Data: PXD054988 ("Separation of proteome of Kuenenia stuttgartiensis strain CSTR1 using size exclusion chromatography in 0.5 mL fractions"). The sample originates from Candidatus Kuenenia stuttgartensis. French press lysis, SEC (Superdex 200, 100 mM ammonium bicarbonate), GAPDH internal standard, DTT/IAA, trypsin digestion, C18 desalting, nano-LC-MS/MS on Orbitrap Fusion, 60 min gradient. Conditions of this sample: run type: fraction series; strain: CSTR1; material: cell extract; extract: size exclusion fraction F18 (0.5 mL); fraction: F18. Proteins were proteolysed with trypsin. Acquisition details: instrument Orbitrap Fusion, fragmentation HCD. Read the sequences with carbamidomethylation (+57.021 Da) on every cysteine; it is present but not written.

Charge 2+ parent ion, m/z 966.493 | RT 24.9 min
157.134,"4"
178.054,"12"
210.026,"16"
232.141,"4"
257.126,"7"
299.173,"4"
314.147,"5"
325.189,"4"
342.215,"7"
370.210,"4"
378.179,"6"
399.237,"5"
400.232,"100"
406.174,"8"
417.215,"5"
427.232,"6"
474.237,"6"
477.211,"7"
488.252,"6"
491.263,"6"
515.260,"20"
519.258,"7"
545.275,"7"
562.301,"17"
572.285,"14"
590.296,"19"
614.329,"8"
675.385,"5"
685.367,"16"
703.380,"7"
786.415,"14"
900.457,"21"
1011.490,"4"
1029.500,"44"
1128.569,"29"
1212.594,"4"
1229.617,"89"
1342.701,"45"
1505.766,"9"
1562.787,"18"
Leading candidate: ALGGAGYITVENTAVDPAGR
How sure: near certain, 99%
Mods: none; Molecular formula: C83H134N24O29; Calculated mass: 1930.9749 Da; Share of listed intensity explained: 84%; Cleavages seen: 14 of 19; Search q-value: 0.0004; Order not fixed by the main ion series: A1-G4, P17-A18, G19-R20
Matched peaks: 157.134 [a2]; 232.141 [y2]; 299.173 [b4]; 342.215 [a5]; 370.210 [b5]; 399.237 [a6]; 400.232 [y4]; 427.232 [b6]; 515.260 [y5]; 562.301 [a7]; 572.285 [b7-H2O]; 590.296 [b7]; 614.329 [y6]; 675.385 [a8]; 685.367 [y7]; 703.380 [b8]; 786.415 [y8]; 900.457 [y9]; 1011.490 [y10-H2O]; 1029.500 [y10]; 1128.569 [y11]; 1212.594 [y12-NH3]; 1229.617 [y12]; 1342.701 [y13]; 1505.766 [y14]; 1562.787 [y15]